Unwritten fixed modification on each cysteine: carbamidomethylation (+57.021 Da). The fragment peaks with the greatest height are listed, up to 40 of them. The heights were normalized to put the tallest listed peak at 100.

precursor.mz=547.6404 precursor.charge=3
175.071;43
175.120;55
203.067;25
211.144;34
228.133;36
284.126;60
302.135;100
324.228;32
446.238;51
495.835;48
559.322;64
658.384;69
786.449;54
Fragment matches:
* 175.07 = a2
* 175.12 = y1
* 203.07 = b2
* 211.14 = int PL
* 228.13 = int VQ
* 284.13 = b3-H2O
* 302.14 = b3
* 324.23 = int PLI
* 446.24 = y4
* 559.32 = y5
* 658.38 = y6
* 786.45 = y7
Candidate: DSVMPLIVQVLEAAR
Confidence: high
Modifications: none; Molecular formula: C72H125N19O22S; Explained intensity: 93%; Bonds covered: 7 of 14; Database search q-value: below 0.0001; Source protein: Transcriptional regulator, TetR family (SPO3406, Q5LN06); Residues: 126-140

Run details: The study covers Alteromonas macleodii and Ruegeria pomeroyi DSS-3. Conditions of this sample: strain: DSS-3; material: cells; medium: acetate. Digestion: trypsin. The experiment used Orbitrap Fusion as its mass spectrometer.